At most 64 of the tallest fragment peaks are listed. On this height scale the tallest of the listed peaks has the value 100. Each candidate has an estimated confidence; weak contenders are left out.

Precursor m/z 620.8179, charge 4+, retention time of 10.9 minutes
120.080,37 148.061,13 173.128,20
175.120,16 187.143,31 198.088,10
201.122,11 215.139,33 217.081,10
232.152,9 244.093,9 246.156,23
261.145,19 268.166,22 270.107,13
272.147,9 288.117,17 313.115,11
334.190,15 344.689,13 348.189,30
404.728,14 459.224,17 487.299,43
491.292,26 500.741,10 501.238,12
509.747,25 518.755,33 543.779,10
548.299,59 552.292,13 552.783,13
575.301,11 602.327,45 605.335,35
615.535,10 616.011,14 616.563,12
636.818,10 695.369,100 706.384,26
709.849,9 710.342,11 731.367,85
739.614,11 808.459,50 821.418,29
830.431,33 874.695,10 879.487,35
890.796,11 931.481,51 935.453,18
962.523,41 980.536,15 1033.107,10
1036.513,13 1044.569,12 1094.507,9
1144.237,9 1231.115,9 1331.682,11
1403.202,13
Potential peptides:
#1 [TMTpro]-WNTDNTLGTEITVEDQLAR 0.99
Elemental formula: C100[13C]7H171N27[15N]2O38; Calculated mass: 2479.2515 Da; Bond coverage: 15 of 18; Protein match: Non-selective voltage-gated ion channel VDAC1 (VDAC1, P21796); Position in protein: 75-93; Protein's organism: Homo sapiens; Neutral mass: 2479.242 Da; Stretches of unproven order: G8-E10, Q16-L17
Peak assignments: {"731.367": "y6", "931.481": "y8", "602.327": "y5", "487.299": "y4", "605.335": "b2", "830.431": "y7", "821.418": "b4", "491.292": "b1", "706.384": "b3", "246.156": "y2", "935.453": "b5", "288.117": "int GTE", "175.120": "y1", "270.107": "int GTE-H2O", "1036.513": "b6", "1044.569": "y9", "616.563": "precursor-NH3(4+)", "1331.682": "y12"}

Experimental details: Taxonomy: Homo sapiens. The proteins were cleaved with trypsin. MS/MS on Orbitrap Astral, fragmentation by HCD.